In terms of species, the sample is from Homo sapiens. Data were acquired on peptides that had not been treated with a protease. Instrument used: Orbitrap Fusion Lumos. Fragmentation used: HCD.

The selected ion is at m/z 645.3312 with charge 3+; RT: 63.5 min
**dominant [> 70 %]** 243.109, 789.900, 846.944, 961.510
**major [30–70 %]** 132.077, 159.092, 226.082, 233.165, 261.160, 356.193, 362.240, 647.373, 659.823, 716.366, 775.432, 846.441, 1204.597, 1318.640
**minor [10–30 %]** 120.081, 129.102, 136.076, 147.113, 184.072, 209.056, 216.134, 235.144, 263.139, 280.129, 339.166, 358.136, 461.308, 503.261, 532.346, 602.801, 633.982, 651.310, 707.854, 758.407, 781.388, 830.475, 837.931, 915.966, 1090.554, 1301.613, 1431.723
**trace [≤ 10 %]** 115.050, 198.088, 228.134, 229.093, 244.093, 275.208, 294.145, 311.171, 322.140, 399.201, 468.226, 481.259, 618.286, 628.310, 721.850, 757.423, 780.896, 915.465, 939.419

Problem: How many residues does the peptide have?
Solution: Length: 16 residues.

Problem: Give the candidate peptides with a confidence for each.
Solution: {"NQLFINNEWQDAVSKK": 0.99}

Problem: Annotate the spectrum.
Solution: 243.109 b2 | 789.900 y13²⁺ | 961.510 y8 | 846.944 y14²⁺ isotope | 659.823 y11²⁺ | 846.441 y14²⁺ | 716.366 y12²⁺ | 775.432 y7 | 226.082 b2-NH3 | 1318.640 y11 | 356.193 b3 | 647.373 y6 | 261.160 int(LF) | 233.165 int(LF-CO) | 362.240 y3 | 1204.597 y10 | 159.092 imm(W) | 120.081 imm(F) | 532.346 y5 | 129.102 y1-H2O | 781.388 y13-NH3²⁺ | 1090.554 y9 | 651.310 y11-NH3²⁺ | 758.407 y7-NH3 | 1301.613 y11-NH3 | 837.931 y14-NH3²⁺ | 461.308 y4 | 707.854 y12-NH3²⁺ | 503.261 b4 | 216.134 int(SK) | 147.113 y1 | 358.136 int(NNE) | 339.166 b3-NH3 | 602.801 y10²⁺ | 1431.723 y12 | 780.896 y13-H2O²⁺ | 228.134 int(IN) | 229.093 int(NN) | 244.093 int(NE) | 275.208 y2 | 481.259 y8²⁺ | 757.423 y7-H2O

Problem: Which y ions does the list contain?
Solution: y1, y2, y3, y4, y5, y6, y7, y8, y9, y10, y11, y12, y13 and y14.

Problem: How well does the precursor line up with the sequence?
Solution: The m/z should be 645.3304 in theory, so the error is +1.2 ppm.

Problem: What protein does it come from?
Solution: Aldehyde dehydrogenase X, mitochondrial (ALDH1B1, P30837), residues 37 to 52.

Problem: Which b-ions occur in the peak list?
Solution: b2, b3 and b4.